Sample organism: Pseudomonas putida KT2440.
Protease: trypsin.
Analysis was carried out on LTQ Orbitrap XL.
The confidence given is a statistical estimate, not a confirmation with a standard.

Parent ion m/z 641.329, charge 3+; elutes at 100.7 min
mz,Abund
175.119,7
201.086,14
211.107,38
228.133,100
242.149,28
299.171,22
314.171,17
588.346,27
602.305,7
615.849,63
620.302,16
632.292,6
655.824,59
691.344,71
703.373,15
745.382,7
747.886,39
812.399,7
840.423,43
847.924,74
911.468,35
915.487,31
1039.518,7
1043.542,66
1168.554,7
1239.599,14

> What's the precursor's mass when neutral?
Multiplying (m/z − 1.00728) by 3 gives a neutral mass of 1920.965 Da.

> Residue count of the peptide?
19 residues in total.

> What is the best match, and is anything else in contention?
1) VQAELAAAEQAHDGTALAR (confident, 99%)

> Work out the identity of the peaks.
175.119  y1
588.346  y6
703.373  y7
840.423  y8
911.468  y9
1039.518  y10
1168.554  y11
1239.599  y12
620.302  y12^2
655.824  y13^2
691.344  y14^2
747.886  y15^2
812.399  y16^2
847.924  y17^2
228.133  b2
299.171  b3
211.107  b2-17
201.086  int AE
314.171  int AEL